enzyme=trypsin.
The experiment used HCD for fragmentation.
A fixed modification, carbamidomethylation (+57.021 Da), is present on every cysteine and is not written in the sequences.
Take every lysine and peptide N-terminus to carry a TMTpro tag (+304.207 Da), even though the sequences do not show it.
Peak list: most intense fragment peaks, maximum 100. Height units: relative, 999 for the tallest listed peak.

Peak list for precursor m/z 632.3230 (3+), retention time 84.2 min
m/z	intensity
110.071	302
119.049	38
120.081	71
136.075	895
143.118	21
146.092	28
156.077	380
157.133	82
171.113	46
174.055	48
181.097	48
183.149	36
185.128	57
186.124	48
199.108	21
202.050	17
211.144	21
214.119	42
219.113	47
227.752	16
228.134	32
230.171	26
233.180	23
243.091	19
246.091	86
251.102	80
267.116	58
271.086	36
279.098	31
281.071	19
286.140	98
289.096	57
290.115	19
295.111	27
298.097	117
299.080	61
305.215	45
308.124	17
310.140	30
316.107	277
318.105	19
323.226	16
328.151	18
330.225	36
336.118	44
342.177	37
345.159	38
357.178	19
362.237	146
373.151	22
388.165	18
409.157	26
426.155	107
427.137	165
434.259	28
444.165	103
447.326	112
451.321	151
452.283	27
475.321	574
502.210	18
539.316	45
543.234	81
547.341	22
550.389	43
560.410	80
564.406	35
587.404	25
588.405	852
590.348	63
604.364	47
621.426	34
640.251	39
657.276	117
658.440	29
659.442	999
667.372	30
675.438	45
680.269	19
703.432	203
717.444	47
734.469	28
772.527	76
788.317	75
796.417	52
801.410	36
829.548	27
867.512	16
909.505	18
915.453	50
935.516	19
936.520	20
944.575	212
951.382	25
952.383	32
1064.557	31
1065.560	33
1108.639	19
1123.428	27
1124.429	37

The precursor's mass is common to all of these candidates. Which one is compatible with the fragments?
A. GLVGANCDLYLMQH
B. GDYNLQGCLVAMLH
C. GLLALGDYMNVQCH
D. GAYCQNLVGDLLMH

GLLALGDYMNVQCH, choice C.

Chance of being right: 99%
Peak identities: 659.442: b4 | 136.075: immonium Y | 588.405: b3 | 475.321: b2 | 156.077: y1 | 110.071: immonium H | 316.107: y2 | 944.575: b7 | 427.137: y3-NH3 | 362.237: b1 | 298.097: y2-H2O | 657.276: y5 | 447.326: a2 | 426.155: y3-H2O | 444.165: y3 | 286.140: internal LGD | 246.091: internal MN | 157.133: internal LA-CO | 543.234: y4 | 560.410: a3 | 251.102: internal DY-CO | 772.527: b5 | 788.317: y6 | 267.116: internal YM-CO | 185.128: internal LA | 289.096: internal QC | 186.124: internal NV-CO | 171.113: internal LG | 305.215: tag ion | 336.118: internal GDY | 214.119: internal NV | 640.251: y5-NH3 | 345.159: internal MNV | 342.177: internal NVQ | 228.134: internal VQ | 279.098: internal DY | 1123.428: y9 | 295.111: internal YM | 829.548: b6 | 409.157: internal YMN | 951.382: y7 | 143.118: internal LG-CO | 357.178: internal ALGD | 502.210: internal NVQC | 388.165: internal VQC